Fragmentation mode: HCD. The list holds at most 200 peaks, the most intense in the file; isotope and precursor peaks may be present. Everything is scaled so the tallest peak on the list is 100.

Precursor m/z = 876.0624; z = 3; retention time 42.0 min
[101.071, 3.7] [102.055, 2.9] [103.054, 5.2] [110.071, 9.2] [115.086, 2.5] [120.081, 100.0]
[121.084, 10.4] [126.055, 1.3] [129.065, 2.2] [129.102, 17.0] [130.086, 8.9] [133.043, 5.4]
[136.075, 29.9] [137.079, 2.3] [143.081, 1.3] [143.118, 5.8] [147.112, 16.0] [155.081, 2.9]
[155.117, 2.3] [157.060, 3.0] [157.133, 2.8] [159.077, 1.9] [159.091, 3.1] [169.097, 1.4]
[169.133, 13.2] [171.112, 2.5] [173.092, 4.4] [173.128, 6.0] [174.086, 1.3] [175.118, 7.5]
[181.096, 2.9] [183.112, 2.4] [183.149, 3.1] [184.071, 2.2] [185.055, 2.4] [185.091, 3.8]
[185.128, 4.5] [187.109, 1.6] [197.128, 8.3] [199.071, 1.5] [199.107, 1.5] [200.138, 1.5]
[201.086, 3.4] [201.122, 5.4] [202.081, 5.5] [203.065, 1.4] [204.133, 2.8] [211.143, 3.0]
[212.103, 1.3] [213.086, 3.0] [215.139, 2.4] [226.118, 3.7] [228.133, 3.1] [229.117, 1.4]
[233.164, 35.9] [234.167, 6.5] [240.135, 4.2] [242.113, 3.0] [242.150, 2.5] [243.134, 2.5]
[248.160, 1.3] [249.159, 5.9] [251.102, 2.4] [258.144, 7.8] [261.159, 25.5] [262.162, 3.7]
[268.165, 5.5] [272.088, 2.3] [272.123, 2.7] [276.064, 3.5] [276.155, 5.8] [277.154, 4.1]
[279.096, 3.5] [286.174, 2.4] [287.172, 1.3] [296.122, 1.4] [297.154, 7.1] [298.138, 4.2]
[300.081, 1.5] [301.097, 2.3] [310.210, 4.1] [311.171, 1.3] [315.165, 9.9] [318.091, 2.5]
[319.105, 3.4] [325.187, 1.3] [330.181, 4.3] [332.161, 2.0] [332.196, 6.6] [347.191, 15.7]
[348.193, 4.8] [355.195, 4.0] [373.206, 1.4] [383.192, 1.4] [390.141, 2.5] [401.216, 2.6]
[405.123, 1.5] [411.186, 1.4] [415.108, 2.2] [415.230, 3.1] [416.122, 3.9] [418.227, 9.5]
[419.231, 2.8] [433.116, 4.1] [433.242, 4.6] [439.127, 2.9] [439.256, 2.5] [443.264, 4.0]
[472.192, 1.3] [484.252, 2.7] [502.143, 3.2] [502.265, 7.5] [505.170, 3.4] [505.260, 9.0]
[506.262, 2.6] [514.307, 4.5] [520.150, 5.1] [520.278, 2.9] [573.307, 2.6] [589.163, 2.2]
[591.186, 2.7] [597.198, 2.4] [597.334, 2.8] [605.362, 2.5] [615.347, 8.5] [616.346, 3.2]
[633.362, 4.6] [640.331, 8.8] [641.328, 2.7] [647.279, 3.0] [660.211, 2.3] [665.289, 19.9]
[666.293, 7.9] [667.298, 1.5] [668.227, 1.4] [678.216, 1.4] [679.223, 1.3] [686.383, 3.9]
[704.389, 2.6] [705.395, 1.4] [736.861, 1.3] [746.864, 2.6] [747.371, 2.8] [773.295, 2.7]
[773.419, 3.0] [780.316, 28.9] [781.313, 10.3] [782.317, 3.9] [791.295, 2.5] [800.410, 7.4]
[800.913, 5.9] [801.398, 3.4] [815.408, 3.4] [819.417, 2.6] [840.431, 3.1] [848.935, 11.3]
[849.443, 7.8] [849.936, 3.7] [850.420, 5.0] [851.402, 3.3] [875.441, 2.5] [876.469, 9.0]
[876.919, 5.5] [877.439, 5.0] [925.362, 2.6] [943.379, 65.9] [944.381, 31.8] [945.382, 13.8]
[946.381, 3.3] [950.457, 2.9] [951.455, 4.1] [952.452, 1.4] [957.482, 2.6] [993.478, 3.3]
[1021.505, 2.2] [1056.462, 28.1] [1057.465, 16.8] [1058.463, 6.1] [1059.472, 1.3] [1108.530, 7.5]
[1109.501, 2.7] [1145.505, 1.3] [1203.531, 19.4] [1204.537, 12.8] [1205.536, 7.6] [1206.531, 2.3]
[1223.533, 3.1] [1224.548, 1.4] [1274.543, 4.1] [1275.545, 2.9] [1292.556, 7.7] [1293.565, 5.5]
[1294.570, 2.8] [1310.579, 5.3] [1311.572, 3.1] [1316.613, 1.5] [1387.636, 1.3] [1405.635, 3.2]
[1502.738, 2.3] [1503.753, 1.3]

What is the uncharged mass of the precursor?
Neutral mass = 3 × (m/z − 1.00728) = 2625.165 Da.

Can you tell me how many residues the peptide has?
Residues: 24.

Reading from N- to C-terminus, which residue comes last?
K (lysine).

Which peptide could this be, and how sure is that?
FLATSIASSDDDSLFIYDC[Carbamidomethyl]SAAEK
Confidence: secure, 99%

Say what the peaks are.
* 102.055 = imm. E
* 115.086 = internal AA-CO
* 120.081 = imm. F
* 121.084 = imm. F 13C
* 129.102 = y1-H2O
* 130.086 = y1-NH3
* 133.043 = imm. C(cam)
* 136.075 = imm. Y
* 137.079 = imm. Y 13C
* 143.081 = internal AA
* 147.112 = y1
* 155.081 = internal AT-H2O
* 157.133 = internal LA-CO
* 159.077 = internal AS
* 173.092 = internal AT
* 173.128 = internal SI-CO
* 183.112 = internal SI-H2O
* 185.055 = internal SD-H2O
* 185.128 = internal LA
* 201.086 = internal AE
* 201.122 = internal SI
* 203.065 = internal SD
* 233.164 = a2
* 234.167 = a2 13C
* 249.159 = internal IY-CO
* 251.102 = internal YD-CO
* 258.144 = y2-H2O
* 261.159 = b2
* 262.162 = b2 13C
* 268.165 = internal LAT-H2O
* 272.123 = internal AAE
* 276.064 = internal DC[Carbamidomethyl]
* 276.155 = y2
* 277.154 = internal IY
* 279.096 = internal YD
* 286.174 = internal LAT
* 300.081 = internal SDD-H2O
* 301.097 = internal C[Carbamidomethyl]SA-H2O
* 318.091 = internal SDD
* 319.105 = internal C[Carbamidomethyl]SA
* 330.181 = internal SLF-H2O
* 332.196 = b3
* 347.191 = y3
* 348.193 = internal SLF
* 373.206 = internal LATS
* 390.141 = internal C[Carbamidomethyl]SAA
* 405.123 = internal SSDD
* 415.230 = b4-H2O
* 418.227 = y4
* 419.231 = y4 13C
* 433.116 = internal SDDD
* 433.242 = b4
* 439.127 = internal YDC[Carbamidomethyl]
* 472.192 = y8++
* 502.265 = b5-H2O
* 505.260 = y5
* 506.262 = y5 13C
* 520.278 = b5
* 605.362 = a6
* 615.347 = b6-H2O
* 616.346 = b6-H2O 13C
* 633.362 = b6
* 647.279 = y6-H2O
* 665.289 = y6
* 666.293 = y6 13C
* 667.298 = y6 13C2
* 686.383 = b7-H2O
* 704.389 = b7
* 705.395 = b7 13C
* 773.419 = b8-H2O
* 780.316 = y7
* 781.313 = y7 13C
* 782.317 = y7 13C2
* 925.362 = y8-H2O
* 943.379 = y8
* 944.381 = y8 13C
* 945.382 = y8 13C2
* 946.381 = y8 13C3
* 993.478 = b10
* 1056.462 = y9
* 1057.465 = y9 13C
* 1058.463 = y9 13C2
* 1059.472 = y9 13C3
* 1203.531 = y10
* 1204.537 = y10 13C
* 1205.536 = y10 13C2
* 1206.531 = y10 13C3
* 1223.533 = b12
* 1292.556 = b13-H2O
* 1293.565 = b13-H2O 13C
* 1294.570 = b13-H2O 13C2
* 1310.579 = b13
* 1311.572 = b13 13C
* 1316.613 = y11
* 1405.635 = b14-H2O

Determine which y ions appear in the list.
y1, y2, y3, y4, y5, y6, y7, y8, y9, y10 and y11.